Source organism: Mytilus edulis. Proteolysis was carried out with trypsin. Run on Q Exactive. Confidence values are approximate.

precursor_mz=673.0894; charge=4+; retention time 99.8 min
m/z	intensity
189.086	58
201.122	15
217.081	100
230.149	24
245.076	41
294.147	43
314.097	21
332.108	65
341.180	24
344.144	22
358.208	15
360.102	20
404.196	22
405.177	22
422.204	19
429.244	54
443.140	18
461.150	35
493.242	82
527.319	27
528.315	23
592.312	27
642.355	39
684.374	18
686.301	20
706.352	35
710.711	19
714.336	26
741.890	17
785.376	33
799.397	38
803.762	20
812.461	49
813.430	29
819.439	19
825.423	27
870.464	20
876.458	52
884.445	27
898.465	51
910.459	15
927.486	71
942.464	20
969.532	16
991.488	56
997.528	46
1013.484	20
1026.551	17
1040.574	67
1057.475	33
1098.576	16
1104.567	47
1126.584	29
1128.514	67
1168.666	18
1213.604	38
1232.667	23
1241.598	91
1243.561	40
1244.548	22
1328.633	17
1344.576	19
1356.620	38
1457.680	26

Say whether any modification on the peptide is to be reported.
Yes. To be listed: oxidation on M23.

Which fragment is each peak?
- 189.086: a2+
- 217.081: b2+
- 230.149: y2-CH4SO+
- 294.147: y2+
- 314.097: b3-H2O+
- 332.108: b3+
- 344.144: int DEV
- 358.208: y3-CH4SO+
- 360.102: int DDE
- 404.196: y3-H2O+
- 405.177: y3-NH3+
- 422.204: y3+
- 429.244: y4-CH4SO+
- 443.140: b4-H2O+
- 461.150: b4+
- 493.242: y4+
- 528.315: y5-CH4SO+
- 592.312: y5+
- 642.355: y6-CH4SO+
- 706.352: y6+
- 710.711: y19+++
- 799.397: b22+++
- 812.461: y8-CH4SO+
- 819.439: y7+
- 876.458: y8+
- 927.486: y9-CH4SO+
- 991.488: y9+
- 1040.574: y10-CH4SO+
- 1104.567: y10+
- 1168.666: y11-CH4SO+
- 1232.667: y11+
- 1344.576: b12+
- 1457.680: b13+

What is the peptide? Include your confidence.
TDDEVVAREEEAIKLDGLNVAQM(ox)K (confident)

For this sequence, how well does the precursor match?
The error is +0.3 ppm relative to the theoretical m/z of 673.0892.

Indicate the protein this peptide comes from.
HSP90B (MEDL_30204, A0A8S3S5L7), residues 46 to 69.